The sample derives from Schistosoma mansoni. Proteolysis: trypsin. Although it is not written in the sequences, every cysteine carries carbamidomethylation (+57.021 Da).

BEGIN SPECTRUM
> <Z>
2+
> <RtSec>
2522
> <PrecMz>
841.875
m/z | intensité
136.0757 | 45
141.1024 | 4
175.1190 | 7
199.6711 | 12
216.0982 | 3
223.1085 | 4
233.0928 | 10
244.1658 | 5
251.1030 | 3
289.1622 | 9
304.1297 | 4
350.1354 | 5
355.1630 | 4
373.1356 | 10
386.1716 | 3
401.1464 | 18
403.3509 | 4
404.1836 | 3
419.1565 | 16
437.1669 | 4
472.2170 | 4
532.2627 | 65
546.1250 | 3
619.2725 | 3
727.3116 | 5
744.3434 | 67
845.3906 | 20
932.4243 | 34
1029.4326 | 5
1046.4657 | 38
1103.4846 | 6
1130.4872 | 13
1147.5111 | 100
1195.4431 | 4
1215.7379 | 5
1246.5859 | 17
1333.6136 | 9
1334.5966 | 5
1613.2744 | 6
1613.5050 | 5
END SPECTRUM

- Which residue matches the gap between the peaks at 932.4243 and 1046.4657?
  Gap of 114.0414 observed, consistent with residue mass 114.0429 for asparagine (N).

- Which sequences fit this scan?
  EGYSVTNSTPDGWNR
Posterior probability: 0.99

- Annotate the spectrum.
  136.08 → imm. Y
175.12 → y1
216.10 → internal TN
223.11 → internal YS-CO
233.09 → internal YS-H2O
251.10 → internal YS
289.16 → y2
350.14 → b3
419.16 → b4-H2O
437.17 → b4
532.26 → y4
619.27 → b6-H2O
727.31 → y6-NH3
744.34 → y6
845.39 → y7
932.42 → y8
1029.43 → y9-NH3
1046.47 → y9
1130.49 → y10-NH3
1147.51 → y10
1246.59 → y11
1333.61 → y12

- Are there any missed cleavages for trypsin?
  Zero.

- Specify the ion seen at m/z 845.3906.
  m/z 845.3906 represents y7, namely the last 7 residues (TPDGWNR), charge 1+.